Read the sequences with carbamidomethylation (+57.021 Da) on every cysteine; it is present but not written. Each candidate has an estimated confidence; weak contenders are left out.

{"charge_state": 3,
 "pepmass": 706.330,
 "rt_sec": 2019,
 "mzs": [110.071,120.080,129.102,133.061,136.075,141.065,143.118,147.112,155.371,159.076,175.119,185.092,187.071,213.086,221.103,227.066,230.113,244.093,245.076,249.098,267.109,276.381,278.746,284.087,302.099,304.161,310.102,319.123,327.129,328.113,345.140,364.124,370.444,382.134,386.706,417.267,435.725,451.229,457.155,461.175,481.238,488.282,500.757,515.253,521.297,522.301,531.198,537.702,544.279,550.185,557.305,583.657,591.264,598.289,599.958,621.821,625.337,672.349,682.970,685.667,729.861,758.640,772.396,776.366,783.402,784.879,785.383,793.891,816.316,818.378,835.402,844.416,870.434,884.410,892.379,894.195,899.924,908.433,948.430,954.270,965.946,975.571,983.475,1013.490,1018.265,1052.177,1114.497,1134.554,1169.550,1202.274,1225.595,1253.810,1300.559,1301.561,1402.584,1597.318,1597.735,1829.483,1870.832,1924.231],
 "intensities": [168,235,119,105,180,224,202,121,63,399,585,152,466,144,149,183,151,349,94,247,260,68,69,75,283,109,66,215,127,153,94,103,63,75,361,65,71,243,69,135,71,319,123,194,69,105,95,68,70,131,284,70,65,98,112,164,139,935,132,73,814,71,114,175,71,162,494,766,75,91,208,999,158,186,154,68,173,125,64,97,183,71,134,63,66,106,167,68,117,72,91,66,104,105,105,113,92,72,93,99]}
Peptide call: GEDQTQDTELVETRPAGDR - 99%
PTMs: none; Elemental formula: C84H137N27O37; Monoisotopic mass: 2115.9669 Da; Species: Homo sapiens; Measured neutral mass: 2115.968 Da; Residues the ladder does not order: G1-E2, T13-R14, P15-D18
Annotation: 844.416 = y15++, 672.349 = y12++, 729.861 = y13++, 793.891 = y14++, 175.119 = y1, 785.383 = y14-NH3++, 187.071 = b2, 159.076 = a2, 386.706 = y7++, 244.093 = int DQ, 557.305 = y10++, 302.099 = b3, 451.229 = y8++, 835.402 = y15-H2O++, 515.253 = y5, 884.410 = y8-NH3, 227.066 = int ED-H2O, 965.946 = y17++, 899.924 = y16-NH3++, 621.821 = y11++, 784.879 = y14-H2O++, 230.113 = int QT, 983.475 = y9-NH3, 327.129 = int DQT-H2O, 908.433 = y16++, 500.757 = y9++, 772.396 = y7, 531.198 = b5, 245.076 = int ED, 345.140 = int DQT, 1225.595 = y11-NH3, 284.087 = b3-H2O

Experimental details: Derived from Homo sapiens. Fragmented by HCD.